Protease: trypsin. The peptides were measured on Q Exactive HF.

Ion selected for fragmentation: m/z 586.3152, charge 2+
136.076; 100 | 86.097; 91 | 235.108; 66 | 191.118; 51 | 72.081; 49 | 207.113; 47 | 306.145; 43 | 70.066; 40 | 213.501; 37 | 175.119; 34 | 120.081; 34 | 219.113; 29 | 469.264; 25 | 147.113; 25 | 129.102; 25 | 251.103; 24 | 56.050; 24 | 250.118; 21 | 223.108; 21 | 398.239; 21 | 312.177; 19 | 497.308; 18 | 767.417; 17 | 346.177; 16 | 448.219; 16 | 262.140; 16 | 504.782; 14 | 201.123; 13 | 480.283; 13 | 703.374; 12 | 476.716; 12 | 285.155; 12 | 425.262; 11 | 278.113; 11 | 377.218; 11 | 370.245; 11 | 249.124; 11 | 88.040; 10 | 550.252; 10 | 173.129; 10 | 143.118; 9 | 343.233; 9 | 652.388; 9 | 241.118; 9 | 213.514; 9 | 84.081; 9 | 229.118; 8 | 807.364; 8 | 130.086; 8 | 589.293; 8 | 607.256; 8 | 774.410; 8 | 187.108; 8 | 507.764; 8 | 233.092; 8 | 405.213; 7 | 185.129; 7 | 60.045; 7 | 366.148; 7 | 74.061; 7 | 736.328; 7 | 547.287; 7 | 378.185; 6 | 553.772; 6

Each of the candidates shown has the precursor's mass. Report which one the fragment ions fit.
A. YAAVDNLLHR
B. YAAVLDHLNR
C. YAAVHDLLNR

A, peptide YAAVDNLLHR. The b and y ions that match come to 10 for A, 7 for B and 7 for C.

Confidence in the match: 0.99
Fragment assignments: {"immonium V": 72.081, "immonium L/I": 86.097, "immonium D": 88.040, "immonium Y": 136.076, "y1": 175.119, "a2": 207.113, "b2": 235.108, "b3": 306.145, "y2": 312.177, "a4": 377.218, "b4": 405.213, "y3": 425.262, "y8²⁺": 469.264, "y9²⁺": 504.782, "y5": 652.388, "y6": 767.417}